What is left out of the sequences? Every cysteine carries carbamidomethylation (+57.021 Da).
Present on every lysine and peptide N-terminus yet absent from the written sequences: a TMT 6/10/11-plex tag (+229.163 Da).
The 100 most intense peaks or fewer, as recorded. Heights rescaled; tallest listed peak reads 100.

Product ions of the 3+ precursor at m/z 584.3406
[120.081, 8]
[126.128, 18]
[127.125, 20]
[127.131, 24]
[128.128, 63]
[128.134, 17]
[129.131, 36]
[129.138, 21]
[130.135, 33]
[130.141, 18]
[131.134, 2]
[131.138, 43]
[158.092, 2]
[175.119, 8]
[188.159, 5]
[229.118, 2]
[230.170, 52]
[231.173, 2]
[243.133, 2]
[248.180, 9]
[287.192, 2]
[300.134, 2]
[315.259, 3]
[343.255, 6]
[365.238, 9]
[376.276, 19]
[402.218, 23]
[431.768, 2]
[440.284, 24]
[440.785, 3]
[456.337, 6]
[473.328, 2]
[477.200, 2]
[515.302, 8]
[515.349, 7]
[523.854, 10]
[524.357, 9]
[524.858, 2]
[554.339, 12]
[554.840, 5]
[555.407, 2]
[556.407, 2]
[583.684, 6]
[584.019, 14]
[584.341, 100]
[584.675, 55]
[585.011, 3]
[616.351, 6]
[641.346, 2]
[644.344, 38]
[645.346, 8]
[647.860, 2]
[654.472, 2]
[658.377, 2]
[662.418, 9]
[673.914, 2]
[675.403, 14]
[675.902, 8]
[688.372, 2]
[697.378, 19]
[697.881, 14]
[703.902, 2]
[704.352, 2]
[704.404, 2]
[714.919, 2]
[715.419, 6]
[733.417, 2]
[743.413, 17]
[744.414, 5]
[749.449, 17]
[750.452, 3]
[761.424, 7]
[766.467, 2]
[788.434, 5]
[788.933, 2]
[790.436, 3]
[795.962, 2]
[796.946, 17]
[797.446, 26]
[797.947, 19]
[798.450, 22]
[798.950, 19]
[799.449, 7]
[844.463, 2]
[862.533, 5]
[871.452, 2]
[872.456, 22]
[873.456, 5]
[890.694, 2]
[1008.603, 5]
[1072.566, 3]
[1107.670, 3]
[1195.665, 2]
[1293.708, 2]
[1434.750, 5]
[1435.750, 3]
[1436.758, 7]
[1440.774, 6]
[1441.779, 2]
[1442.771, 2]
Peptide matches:
#1 GDLEVELSFRK, very strong
Molecular formula: C73[13C]8H133N17[15N]2O23; Theoretical neutral mass: 1750.0031 Da; Mass error: -1.8 ppm; Matched intensity: 72%; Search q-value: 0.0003; Protein match: Vinexin (SORBS3, O60504)
Explained peaks: {"120.081": "immonium F", "126.128": "reporter ion", "127.125": "reporter ion", "127.131": "reporter ion", "128.128": "reporter ion", "128.134": "reporter ion", "129.131": "reporter ion", "129.138": "reporter ion", "130.135": "reporter ion", "130.141": "reporter ion", "131.134": "reporter ion", "131.138": "reporter ion", "229.118": "DL internal", "230.170": "whole tag", "231.173": "whole tag iso1", "243.133": "LE internal", "287.192": "b1", "376.276": "y1", "402.218": "b2", "431.768": "y5-NH3++", "440.284": "y5++", "440.785": "y5++ iso1", "515.302": "b3", "515.349": "y2-NH3", "554.339": "y7++", "554.840": "y7++ iso1", "584.341": "prec+++", "584.675": "prec+++ iso1", "585.011": "prec+++ iso2", "616.351": "a4", "644.344": "b4", "645.346": "b4 iso1", "662.418": "y3-NH3", "675.403": "y9++", "675.902": "y9++ iso1", "688.372": "b10++", "715.419": "a5", "743.413": "b5", "744.414": "b5 iso1", "749.449": "y4-NH3", "750.452": "y4-NH3 iso1", "844.463": "a6", "862.533": "y5-NH3", "872.456": "b6", "873.456": "b6 iso1", "1008.603": "y6", "1072.566": "b8", "1107.670": "y7"}

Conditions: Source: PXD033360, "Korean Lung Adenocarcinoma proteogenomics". Sample source (organism): Homo sapiens. Conditions of this sample: material: lung tissue; clinical group: never-smoker lung adenocarcinoma without EGFR or ALK alteration; extract: tryptic peptides, high-pH reversed-phase fraction, global proteome; fraction: 18. The proteins underwent trypsin digestion. Fragmentation was carried out by HCD, with Q Exactive as the instrument.